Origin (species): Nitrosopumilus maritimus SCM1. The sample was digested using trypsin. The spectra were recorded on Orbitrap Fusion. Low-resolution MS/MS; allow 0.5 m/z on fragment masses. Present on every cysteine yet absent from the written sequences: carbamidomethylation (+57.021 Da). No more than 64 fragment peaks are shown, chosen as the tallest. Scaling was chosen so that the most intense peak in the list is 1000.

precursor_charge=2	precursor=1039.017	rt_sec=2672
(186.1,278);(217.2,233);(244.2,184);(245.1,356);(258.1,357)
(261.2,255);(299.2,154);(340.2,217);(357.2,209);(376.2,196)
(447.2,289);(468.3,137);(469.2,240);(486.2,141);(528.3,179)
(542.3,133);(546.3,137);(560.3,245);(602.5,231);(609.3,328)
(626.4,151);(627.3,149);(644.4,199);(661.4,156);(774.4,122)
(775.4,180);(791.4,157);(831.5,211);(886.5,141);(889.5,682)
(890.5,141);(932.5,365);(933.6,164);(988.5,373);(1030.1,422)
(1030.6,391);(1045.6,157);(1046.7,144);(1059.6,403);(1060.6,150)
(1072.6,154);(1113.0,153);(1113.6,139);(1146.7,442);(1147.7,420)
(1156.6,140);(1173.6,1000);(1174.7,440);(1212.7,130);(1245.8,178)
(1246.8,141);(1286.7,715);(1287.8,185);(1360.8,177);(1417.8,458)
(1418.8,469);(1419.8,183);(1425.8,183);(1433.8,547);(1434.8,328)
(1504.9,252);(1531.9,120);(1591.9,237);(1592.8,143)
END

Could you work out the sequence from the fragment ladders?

Neutral mass 2076.019 Da (precursor m/z 1039.017, 2+).

The y-ion series, read from the C-terminus, with a start of 19.018 (water plus a proton):
y? 261.2: +242.2 = possibly E + L/I, or K/Q + N
y? 376.2: +115.0 = D
y? 447.2: +71.0 = A
y? 560.3: +113.1 = L/I
y? 661.4: +101.1 = T
y? 775.4: +114.0 = N
y? 889.5: +114.1 = N
y? 988.5: +99.0 = V
y? 1059.6: +71.1 = A
y? 1173.6: +114.0 = N
y? 1286.7: +113.1 = L/I
y? 1433.8: +147.1 = F
y? 1504.9: +71.1 = A
y? 1591.9: +87.0 = S
Interval from the last y ion to the full peptide (MH+): 485.1 = a gap, left open

Here is the b series, read from the N-terminus and starting from a proton (1.007):
b2 258.1: +257.1 = possibly A + W, or C(+57.02) + P, or E + K/Q, or R + T
b3 357.2: +99.1 = V
b4 486.2: +129.0 = E
b? 791.4: +305.2 = a gap, left open

Putting the steps together: (257.1 Da)VESAFLNAVNNTLAD(242.2 Da). This is not a full sequence. Read L as L or I.

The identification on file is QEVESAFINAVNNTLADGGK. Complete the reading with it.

Gap 257.1 -> QE (257.101)
Gap 242.2 -> GGK (242.138)
Peptide mass: 2076.012 Da (calculated).

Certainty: high
Marked peaks:
mz,ion
244.2,y3-17
258.1,b2
261.2,y3
340.2,b3-17
357.2,b3
376.2,y4
447.2,y5
468.3,b4-18
469.2,b4-17
486.2,b4
542.3,y6-18
560.3,y6
626.4,b6-18
644.4,b6 or y7-17
661.4,y7
774.4,b7-17
775.4,y8
791.4,b7
886.5,b8-18
889.5,y9
890.5,y9 iso1
988.5,y10
1030.1,p-18^2+
1059.6,y11
1060.6,y11 iso1
1072.6,b10-17
1156.6,y12-17
1173.6,y12
1174.7,y12 iso1
1286.7,y13
1287.8,y13 iso1
1433.8,y14
1434.8,y14 iso1
1504.9,y15
1591.9,y16
1592.8,y16 iso1